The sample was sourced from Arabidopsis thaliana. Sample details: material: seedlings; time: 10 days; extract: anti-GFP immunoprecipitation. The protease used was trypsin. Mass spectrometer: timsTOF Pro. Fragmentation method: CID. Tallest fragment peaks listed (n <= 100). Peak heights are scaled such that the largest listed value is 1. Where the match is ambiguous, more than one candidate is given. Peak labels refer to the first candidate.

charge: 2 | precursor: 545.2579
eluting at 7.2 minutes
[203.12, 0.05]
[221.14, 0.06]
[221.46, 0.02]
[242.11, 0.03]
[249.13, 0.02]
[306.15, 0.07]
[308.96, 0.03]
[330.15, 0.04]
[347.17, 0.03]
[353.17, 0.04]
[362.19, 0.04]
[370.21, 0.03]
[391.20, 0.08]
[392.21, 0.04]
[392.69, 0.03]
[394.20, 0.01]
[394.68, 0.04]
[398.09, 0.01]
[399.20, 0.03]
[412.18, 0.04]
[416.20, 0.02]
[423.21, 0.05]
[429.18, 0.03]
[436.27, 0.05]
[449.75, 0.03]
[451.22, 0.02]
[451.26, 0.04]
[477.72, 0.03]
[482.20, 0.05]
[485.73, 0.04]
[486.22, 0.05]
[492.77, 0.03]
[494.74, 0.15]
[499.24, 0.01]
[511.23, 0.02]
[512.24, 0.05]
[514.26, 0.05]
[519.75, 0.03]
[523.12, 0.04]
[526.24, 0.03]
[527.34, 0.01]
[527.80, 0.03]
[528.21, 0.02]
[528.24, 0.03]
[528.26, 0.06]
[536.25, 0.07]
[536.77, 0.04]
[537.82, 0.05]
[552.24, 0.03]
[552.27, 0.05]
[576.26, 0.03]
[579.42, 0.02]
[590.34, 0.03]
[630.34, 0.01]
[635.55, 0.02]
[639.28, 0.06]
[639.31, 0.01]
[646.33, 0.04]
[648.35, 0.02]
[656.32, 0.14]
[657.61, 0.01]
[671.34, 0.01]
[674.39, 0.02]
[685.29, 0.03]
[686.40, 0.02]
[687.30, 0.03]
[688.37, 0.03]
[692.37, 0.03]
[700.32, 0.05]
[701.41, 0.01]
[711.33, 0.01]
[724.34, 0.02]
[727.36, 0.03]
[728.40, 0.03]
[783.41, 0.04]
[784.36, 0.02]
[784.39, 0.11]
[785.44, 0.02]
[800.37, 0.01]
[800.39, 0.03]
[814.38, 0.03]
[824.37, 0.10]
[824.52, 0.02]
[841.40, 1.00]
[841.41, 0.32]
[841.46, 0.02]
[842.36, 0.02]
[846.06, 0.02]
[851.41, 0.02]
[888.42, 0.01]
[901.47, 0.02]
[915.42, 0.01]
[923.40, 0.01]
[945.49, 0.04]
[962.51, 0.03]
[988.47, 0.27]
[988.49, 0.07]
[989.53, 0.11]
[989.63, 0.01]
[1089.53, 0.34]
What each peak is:
  391.20 y3+
  528.26 y4+
  656.32 y5+
  727.36 y6+
  784.39 y7+
  392.69 y7++
  841.40 y8+
  988.47 y9+
  494.74 y9++
  306.15 b3+
  800.37 b8+
  915.42 b9+
  511.23 y4-NH3+
  639.28 y5-NH3+
  824.37 y8-NH3+
  485.73 y9-H2O++
  486.22 y9-NH3++
  416.20 b5-H2O+
  536.25 prec-H2O++
Candidate: TFGGAQHTDR
Probability correct: 0.99
Monoisotopic mass: 1088.4999 Da
Share of listed intensity explained: 43%
Backbone bonds with an ion: 9 of 9
Neutral mass: 1088.501 Da
Order taken from the database: none